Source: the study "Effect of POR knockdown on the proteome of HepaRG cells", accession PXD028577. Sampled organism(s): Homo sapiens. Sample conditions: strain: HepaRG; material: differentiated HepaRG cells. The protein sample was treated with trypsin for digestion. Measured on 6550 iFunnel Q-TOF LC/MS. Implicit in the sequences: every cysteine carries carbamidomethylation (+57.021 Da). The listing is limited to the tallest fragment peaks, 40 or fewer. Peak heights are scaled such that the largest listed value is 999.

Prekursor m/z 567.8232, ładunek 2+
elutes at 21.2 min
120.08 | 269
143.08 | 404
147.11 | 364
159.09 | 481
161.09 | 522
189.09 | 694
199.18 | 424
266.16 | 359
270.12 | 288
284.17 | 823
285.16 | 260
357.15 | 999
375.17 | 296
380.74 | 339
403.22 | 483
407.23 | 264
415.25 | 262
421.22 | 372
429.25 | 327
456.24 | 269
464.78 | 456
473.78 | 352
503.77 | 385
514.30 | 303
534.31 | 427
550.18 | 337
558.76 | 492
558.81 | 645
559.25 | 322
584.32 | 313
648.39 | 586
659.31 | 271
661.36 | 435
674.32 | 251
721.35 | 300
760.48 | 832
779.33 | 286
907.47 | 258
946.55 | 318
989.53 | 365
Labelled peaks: 147.11 [y1 +K] | 284.17 [y2 +H] | 421.22 [y3 +H] | 534.31 [y4 +L] | 760.48 [y6 +LI] | 380.74 [y6^2+] | 946.55 [y7 +W] | 473.78 [y7^2+] | 189.09 [b2 +ST] | 375.17 [b3 +W] | 266.16 [y2-H2O] | 403.22 [y3-H2O] | 357.15 [b3-H2O] | 161.09 [a2] | 558.81 [parent-H2O^2+] | 514.30 [int(TWLI)] | 159.09 [immonium W]
Possible identities: {"STWLILHHK": 0.99}
Calculated mass: 1133.6346 Da | Precursor mass error: -2.4 ppm | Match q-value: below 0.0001 | Protein match: Cytochrome b5 (CYB5A, P00167) | Organism: Homo sapiens | Order not fixed by the main ion series: S1-T2